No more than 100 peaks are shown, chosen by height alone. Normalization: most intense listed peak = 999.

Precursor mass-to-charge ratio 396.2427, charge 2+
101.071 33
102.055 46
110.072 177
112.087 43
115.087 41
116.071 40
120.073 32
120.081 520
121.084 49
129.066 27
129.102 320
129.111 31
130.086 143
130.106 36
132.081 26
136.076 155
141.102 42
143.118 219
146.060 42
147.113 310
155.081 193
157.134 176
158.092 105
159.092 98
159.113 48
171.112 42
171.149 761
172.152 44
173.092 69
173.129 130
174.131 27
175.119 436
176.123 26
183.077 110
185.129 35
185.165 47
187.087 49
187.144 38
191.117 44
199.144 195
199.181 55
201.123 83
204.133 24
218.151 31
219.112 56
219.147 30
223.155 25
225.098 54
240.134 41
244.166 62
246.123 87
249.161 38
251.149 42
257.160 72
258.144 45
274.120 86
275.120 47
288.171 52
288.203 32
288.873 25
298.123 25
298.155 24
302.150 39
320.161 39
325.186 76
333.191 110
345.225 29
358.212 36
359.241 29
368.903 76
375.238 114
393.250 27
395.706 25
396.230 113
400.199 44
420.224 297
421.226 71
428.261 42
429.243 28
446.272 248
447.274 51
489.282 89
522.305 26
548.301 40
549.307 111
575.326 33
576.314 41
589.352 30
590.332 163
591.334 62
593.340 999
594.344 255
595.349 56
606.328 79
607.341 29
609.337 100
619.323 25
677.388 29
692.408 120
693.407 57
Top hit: VVFATVR
Chance of being right: 99%
Alternatives: -
Formula: C37H62N10O9; Monoisotopic mass: 790.4701 Da; Error: +0.9 ppm; Organism: Homo sapiens; Neutral mass: 790.471 Da
Assigned peaks: 593.340: y5, 171.149: a2, 120.081: imm F, 175.119: y1, 594.344: y5 13C, 446.272: y4, 199.144: b2, 155.081: internal AT-H2O, 173.129: internal TV-CO, 692.408: y6, 375.238: y3, 158.092: y1-NH3, 201.123: internal TV, 257.160: y2-NH3, 173.092: internal AT, 693.407: y6 13C, 219.112: internal FA, 595.349: y5 13C2, 288.171: y5-H2O(2+), 447.274: y4 13C, 121.084: imm F 13C, 191.117: internal FA-CO, 172.152: a2 13C, 112.087: imm R-NH3, 428.261: y4-H2O, 576.314: y5-NH3, 302.150: internal FAT-H2O, 320.161: internal FAT, 358.212: y3-NH3, 575.326: y5-H2O, 429.243: y4-NH3, 174.131: internal TV-CO 13C, 176.123: y1 13C

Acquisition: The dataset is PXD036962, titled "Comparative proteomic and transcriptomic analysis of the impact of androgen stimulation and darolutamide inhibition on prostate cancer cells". Species: Homo sapiens. The sample: strain: VCaP; material: prostate cancer cell line. Digest: trypsin. Instrument and fragmentation method: Q Exactive Plus, HCD.